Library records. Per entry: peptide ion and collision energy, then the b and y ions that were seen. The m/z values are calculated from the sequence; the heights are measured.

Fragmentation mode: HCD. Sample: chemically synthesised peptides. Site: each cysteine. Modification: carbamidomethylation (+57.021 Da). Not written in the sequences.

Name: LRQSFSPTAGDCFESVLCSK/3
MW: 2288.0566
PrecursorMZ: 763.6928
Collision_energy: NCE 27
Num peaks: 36
147.113 76 y1
234.145 321 y2
270.192 67 b2
360.195 55 b6²⁺
394.175 665 y3
398.251 24 b3
408.722 115 b7²⁺
459.246 129 b8²⁺
485.283 38 b4
494.764 125 b9²⁺
507.260 693 y4
523.275 66 b10²⁺
565.254 152 y9²⁺
580.788 95 b11²⁺
606.328 236 y5
632.352 376 b5
651.279 40 y11²⁺
660.804 128 b12²⁺
693.360 763 y6
719.383 999 b6
734.338 37 b13²⁺
785.847 203 y14²⁺
798.859 80 b14²⁺
822.403 714 y7
917.484 315 b8
969.471 493 y8
988.521 260 b9
1045.542 143 b10
1129.502 205 y9
1160.569 194 b11
1244.529 110 y10
1301.550 330 y11
1320.600 75 b12
1372.587 126 y12
1467.669 21 b13
1473.635 37 y13

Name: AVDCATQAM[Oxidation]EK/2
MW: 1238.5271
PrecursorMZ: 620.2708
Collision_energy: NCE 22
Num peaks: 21
147.113 66 y1
171.113 558 b2
276.155 76 y2
286.140 218 b3
423.191 153 y3
446.170 133 b4
477.705 150 y8²⁺
494.228 297 y4
517.208 253 b5
535.218 999 y9²⁺
584.752 121 y10²⁺
618.255 156 b6
622.286 195 y5
723.334 596 y6
746.314 82 b7
794.371 472 y7
817.351 131 b8
954.402 274 y8
964.386 53 b9
1069.429 870 y9
1093.429 66 b10

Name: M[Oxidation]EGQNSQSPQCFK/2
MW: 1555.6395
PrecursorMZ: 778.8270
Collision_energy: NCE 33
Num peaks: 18
147.113 121 y1
277.085 379 b2
294.181 175 y2
334.107 147 b3
454.212 394 y3
462.165 138 b4
576.208 57 b5
582.270 64 y4
663.240 59 b6
679.323 999 y5
766.355 655 y6
791.299 24 b7
894.414 140 y7
981.446 379 y8
1095.489 366 y9
1223.547 50 y10
1280.569 236 y11
1409.611 34 y12

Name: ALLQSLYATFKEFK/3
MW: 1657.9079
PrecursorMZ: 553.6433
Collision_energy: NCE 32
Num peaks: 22
147.113 162 y1
185.128 999 b2
294.181 480 y2
298.213 133 b3
400.221 58 y6²⁺
423.224 146 y3
426.271 11 b4
435.740 94 y7²⁺
513.303 10 b5
517.271 359 y8²⁺
551.319 155 y4
573.813 118 y9²⁺
617.329 798 y10²⁺
681.359 433 y11²⁺
698.387 220 y5
737.901 612 y12²⁺
794.443 35 y13²⁺
799.435 477 y6
870.472 744 y7
1033.535 811 y8
1146.619 211 y9
1233.651 609 y10

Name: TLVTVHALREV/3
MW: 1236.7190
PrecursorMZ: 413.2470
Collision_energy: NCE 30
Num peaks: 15
118.086 41 y1
215.139 249 b2
294.179 71 y5²⁺
314.207 33 b3
362.709 999 y6²⁺
403.230 63 y3
412.243 258 y7²⁺
462.767 420 y8²⁺
512.301 588 y9²⁺
516.314 173 y4
568.843 53 y10²⁺
587.351 590 y5
724.410 530 y6
823.478 193 y7
924.526 108 y8

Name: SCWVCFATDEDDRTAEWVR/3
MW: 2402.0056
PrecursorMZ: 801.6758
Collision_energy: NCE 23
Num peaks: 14
175.119 27 y1
248.070 309 b2
434.149 243 b3
516.765 22 y8²⁺
533.218 72 b4
638.799 41 y10²⁺
696.313 35 y11²⁺
746.837 149 y12²⁺
761.394 20 y6
782.355 268 y13²⁺
855.890 288 y14²⁺
935.905 999 y15²⁺
985.439 693 y16²⁺
1078.479 929 y17²⁺